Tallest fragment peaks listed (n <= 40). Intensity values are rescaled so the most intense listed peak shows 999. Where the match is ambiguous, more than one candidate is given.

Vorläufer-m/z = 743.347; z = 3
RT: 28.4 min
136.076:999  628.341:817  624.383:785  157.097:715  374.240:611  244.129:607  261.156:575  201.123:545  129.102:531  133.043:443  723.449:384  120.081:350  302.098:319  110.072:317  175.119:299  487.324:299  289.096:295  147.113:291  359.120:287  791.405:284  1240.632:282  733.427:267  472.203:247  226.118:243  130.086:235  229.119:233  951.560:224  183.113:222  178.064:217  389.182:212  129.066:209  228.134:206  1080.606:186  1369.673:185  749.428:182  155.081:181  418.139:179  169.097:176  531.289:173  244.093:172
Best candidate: VGADDLC(cam)QEC(cam)EDIVHILNK (prob. 0.99)
Molecular formula: C92H150N26O34S2
Calculated monoisotopic mass: 2227.0249 Da
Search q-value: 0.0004
From protein: Pulmonary surfactant-associated protein B (SFTPB, P07988)
Protein's organism: Homo sapiens
Termini: one end was not made by the enzyme
Peaks accounted for: 147.113 -> y1, 261.156 -> y2, 374.240 -> y3, 487.324 -> y4, 624.383 -> y5, 723.449 -> y6, 951.560 -> y8, 1080.606 -> y9, 1240.632 -> y10, 1369.673 -> y11, 157.097 -> b2, 228.134 -> b3, 130.086 -> y1-17, 244.129 -> y2-17, 129.102 -> a2, 129.066 -> GA internal, 201.123 -> DL-28 internal, 229.119 -> DL internal, 244.093 -> GAD internal, 289.096 -> C(cam)Q internal, 302.098 -> ADD internal, 359.120 -> GADD internal, 418.139 -> C(cam)QE internal, 110.072 -> immonium H, 133.043 -> immonium C(cam)

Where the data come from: The sample derives from Homo sapiens. Recorded for this sample: material: sputum. The protein sample was treated with trypsin for digestion. The instrument used was Q Exactive HF.